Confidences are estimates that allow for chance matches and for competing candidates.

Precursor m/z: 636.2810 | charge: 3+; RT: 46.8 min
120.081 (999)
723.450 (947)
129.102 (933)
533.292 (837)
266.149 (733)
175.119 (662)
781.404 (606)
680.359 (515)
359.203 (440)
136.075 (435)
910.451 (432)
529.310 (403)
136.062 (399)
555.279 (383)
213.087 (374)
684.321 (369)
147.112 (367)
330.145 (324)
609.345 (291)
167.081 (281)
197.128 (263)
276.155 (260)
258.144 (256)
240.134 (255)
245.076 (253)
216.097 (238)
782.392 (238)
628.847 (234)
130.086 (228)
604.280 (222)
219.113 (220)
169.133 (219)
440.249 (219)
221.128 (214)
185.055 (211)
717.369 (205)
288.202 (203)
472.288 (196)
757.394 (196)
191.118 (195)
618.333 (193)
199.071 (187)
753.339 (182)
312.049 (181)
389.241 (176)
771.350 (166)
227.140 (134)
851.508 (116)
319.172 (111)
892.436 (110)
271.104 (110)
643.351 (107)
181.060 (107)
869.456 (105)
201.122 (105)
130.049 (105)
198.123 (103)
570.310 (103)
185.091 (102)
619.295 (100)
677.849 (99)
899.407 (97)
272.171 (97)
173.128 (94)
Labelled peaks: 120.081 is F immonium; 129.102 is y1-H2O; 130.086 is y1-NH3; 147.112 is y1; 198.123 is b2-H3PO4; 258.144 is y2-H2O; 276.155 is y2; 389.241 is y3; 440.249 is b4-H3PO4; 533.292 is y5; 555.279 is b5-H3PO4; 680.359 is y6; 684.321 is b6-H3PO4; 771.350 is b7-H3PO4; 781.404 is y7; 892.436 is y8-H2O; 899.407 is b8-H3PO4; 910.451 is y8
Rank 1: KS[+79.9663]LEDESQETFGSLEK [confident, 99%]
PTMs: phosphorylation on S2
Theoretical neutral mass: 1905.8245 Da
Precursor error: -1.7 ppm
Matched intensity: 39%
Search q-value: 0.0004
Protein's organism: Mus musculus
Neutral mass: 1905.821 Da
Stretches of unproven order: K1-Q8, G12-S13

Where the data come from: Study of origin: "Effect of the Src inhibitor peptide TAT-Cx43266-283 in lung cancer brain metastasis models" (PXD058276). The sample material stems from Mus musculus. The sample: extract: phosphopeptides (titanium dioxide enrichment). The digesting enzyme was trypsin. The data come from Q Exactive.